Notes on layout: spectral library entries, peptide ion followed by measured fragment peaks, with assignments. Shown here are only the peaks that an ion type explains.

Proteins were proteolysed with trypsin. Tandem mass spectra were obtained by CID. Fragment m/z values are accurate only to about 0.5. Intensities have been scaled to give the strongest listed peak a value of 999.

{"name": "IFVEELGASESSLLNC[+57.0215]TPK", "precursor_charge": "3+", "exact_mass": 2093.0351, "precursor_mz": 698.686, "mz_array": [345.1, 505.0, 581.5, 616.3, 618.2, 619.0, 620.0, 672.8, 681.8, 731.1, 732.1, 733.1, 738.3, 831.3, 859.1, 868.0, 875.4, 917.6], "intensity_array": [293, 181, 138, 311, 320, 781, 393, 999, 384, 340, 870, 353, 555, 139, 254, 200, 406, 467], "assignment": ["y3+", "y4+", "b11++", "b12-H2O++", "b5+ or y11++", "y5+", "y5+ isotope", "b13-H2O++", "b13++", "b6+", "y6+", "y6+ isotope", "b14++", "a8+", "b8+", "y16++", "b16++", "y17++"]}
P(correct): 99%

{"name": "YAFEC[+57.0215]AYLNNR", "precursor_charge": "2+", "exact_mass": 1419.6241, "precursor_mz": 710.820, "mz_array": [403.0, 516.1, 517.3, 593.8, 671.3, 679.2, 750.1, 910.2, 911.2], "intensity_array": [506, 976, 342, 538, 517, 999, 347, 990, 325], "assignment": ["y3+", "y4+", "y4+ isotope", "y9++", "b5+", "y5+", "y6+", "y7+", "y7+ isotope"]}
P(correct): 99%

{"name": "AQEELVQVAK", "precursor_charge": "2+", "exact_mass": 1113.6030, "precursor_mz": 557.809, "mz_array": [200.0, 544.1, 548.3, 549.4, 657.3, 786.2, 897.1, 915.2, 916.2], "intensity_array": [243, 295, 748, 999, 153, 200, 129, 823, 460], "assignment": ["b2+ or y2-H2O+", "y5+", "precursor-H2O++", "precursor-NH3++", "y6+", "y7+", "b8+", "y8+", "y8+ isotope"]}
P(correct): 98%

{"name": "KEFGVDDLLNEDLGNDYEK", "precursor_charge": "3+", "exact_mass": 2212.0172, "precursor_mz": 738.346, "mz_array": [438.9, 554.1, 561.1, 566.3, 598.6, 630.8, 668.1, 688.3, 725.0, 773.2, 826.8, 838.2, 839.1, 888.2, 904.2, 953.1, 954.1, 1017.2, 1018.1, 1034.2], "intensity_array": [109, 137, 200, 154, 269, 343, 262, 691, 999, 142, 109, 310, 120, 140, 188, 287, 146, 230, 134, 377], "assignment": ["y3+", "y4+", "b5+", "b10++", "y10++", "b11++", "y5+", "b12++", "y6+", "b14++ or b7-H2O+", "y14++", "y7+", "y7+ isotope", "b16++", "b8+", "y8+", "y8+ isotope", "b9+", "b9+ isotope", "b18++"]}
P(correct): 99%